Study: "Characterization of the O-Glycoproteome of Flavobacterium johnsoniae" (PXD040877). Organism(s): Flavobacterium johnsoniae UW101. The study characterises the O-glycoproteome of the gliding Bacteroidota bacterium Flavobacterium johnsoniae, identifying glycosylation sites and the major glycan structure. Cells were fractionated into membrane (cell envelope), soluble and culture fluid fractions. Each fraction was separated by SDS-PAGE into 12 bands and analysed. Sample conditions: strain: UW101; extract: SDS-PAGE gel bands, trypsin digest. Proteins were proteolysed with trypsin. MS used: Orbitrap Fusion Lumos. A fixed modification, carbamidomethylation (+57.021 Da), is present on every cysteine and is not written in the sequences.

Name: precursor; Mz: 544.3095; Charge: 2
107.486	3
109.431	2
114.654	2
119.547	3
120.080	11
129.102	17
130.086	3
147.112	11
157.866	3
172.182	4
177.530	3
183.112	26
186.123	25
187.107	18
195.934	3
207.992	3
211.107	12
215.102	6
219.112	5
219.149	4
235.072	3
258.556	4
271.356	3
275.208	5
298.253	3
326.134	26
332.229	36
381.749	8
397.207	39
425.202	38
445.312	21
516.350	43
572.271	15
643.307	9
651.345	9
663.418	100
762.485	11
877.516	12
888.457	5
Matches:
#1 [-17.0265]-QVDVFAIGKK (prob. 99%)
Modified residues: cyclisation to pyroglutamate on the N-terminus; Calculated monoisotopic mass: 1086.6073 Da; Precursor error: -2.7 ppm; Intensity explained: 89%; Organism: Flavobacterium johnsoniae; Order taken from the database: Q1-V2
Fragment annotation: 147.112 (y1), 275.208 (y2), 332.229 (y3), 445.312 (y4), 516.350 (y5), 663.418 (y6), 762.485 (y7), 381.749 (y7++), 877.516 (y8), 211.107 (b2), 326.134 (b3), 425.202 (b4), 572.271 (b5), 643.307 (b6), 129.102 (y1-H2O), 130.086 (y1-NH3), 183.112 (a2), 397.207 (a4), 186.123 (int. GK), 187.107 (int. VD-CO), 215.102 (int. VD), 219.112 (int. FA), 120.080 (imm F)